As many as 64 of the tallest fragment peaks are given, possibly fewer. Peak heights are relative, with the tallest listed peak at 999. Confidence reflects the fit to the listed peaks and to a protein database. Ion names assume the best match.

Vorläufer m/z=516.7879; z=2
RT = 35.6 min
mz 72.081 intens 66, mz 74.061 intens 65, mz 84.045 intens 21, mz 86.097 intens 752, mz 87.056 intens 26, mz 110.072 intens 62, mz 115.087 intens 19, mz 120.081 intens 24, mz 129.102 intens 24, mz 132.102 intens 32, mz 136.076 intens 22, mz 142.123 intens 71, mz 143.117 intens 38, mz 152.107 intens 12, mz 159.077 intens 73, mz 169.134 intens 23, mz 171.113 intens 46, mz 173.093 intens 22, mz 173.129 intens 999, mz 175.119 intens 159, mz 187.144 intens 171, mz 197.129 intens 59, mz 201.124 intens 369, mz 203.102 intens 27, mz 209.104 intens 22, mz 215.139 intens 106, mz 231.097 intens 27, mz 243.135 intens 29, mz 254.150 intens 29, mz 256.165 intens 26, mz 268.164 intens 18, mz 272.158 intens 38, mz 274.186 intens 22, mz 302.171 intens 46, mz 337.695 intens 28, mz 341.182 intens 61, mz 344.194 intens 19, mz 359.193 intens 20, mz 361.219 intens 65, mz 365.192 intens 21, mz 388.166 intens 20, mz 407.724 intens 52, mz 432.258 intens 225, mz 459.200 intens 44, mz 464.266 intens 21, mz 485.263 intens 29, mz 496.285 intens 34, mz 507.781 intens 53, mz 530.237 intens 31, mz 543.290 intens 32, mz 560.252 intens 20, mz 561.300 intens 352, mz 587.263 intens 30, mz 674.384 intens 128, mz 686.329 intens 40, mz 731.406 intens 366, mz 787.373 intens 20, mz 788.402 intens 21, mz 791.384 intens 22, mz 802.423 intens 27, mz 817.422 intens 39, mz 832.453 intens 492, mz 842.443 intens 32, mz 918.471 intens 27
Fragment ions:
m/z 175.119: y(1)+
m/z 274.186: y(2)+
m/z 361.219: y(3)+
m/z 432.258: y(4)+
m/z 561.300: y(5)+
m/z 674.384: y(6)+
m/z 337.695: y(6)++
m/z 731.406: y(7)+
m/z 832.453: y(8)+
m/z 201.124: b(2)+
m/z 302.171: b(3)+
m/z 359.193: b(4)+
m/z 344.194: y(3)-NH3+
m/z 543.290: y(5)-H2O+
m/z 407.724: y(8)-H2O++
m/z 464.266: y(9)-H2O++
m/z 341.182: b(4)-H2O+
m/z 173.129: a(2)+
m/z 507.781: prec-H2O++
m/z 143.117: int(GL-CO)
m/z 159.077: int(TG)
m/z 171.113: int(GL)
m/z 187.144: int(LT-CO)
m/z 197.129: int(LT-H2O)
m/z 215.139: int(LT)
m/z 243.135: int(LE)
m/z 72.081: immonium V
m/z 74.061: immonium T
m/z 84.045: immonium E-H2O
m/z 86.097: immonium L/I
Peptide: SLTGLEASVR
P(correct): 99%
Mods: none
Elemental formula: C43H77N13O16
Mass error: +0.1 ppm
Residues whose order the peaks leave open: S1-L2

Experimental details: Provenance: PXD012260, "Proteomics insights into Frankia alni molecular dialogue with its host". The sample was prepared from Frankia alni ACN14a. Sample conditions: strain: ACN14a. The proteins had been digested by trypsin. The data come from Q Exactive.